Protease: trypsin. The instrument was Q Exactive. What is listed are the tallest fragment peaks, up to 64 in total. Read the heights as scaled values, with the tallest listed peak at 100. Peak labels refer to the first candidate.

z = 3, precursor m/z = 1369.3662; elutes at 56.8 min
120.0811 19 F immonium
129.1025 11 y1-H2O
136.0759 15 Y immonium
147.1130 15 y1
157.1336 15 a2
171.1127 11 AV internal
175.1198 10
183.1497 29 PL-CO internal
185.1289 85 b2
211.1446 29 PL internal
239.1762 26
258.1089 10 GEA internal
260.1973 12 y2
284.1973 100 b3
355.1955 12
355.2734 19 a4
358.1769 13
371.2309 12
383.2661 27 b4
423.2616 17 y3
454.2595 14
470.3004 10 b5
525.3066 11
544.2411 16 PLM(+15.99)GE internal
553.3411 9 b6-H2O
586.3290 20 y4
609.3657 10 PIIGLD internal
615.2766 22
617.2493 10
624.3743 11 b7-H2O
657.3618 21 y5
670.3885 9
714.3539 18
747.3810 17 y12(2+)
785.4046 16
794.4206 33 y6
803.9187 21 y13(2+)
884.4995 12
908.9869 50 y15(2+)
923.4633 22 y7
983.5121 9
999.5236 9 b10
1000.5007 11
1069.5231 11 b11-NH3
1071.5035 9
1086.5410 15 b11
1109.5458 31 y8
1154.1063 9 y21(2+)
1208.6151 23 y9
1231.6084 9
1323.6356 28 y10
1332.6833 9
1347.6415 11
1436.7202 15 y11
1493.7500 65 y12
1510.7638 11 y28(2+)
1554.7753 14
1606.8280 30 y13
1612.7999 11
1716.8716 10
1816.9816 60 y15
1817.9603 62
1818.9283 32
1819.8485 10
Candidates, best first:
#1 LAVVSTANQDSPLM(+15.99)GEAVAGASGFPIIGLDVWEHAYYLK (99%)
Modified residues: oxidation on M14
Theoretical neutral mass: 4105.0507 Da
Bond coverage: 21 of 38
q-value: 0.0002
Observed mass: 4105.077 Da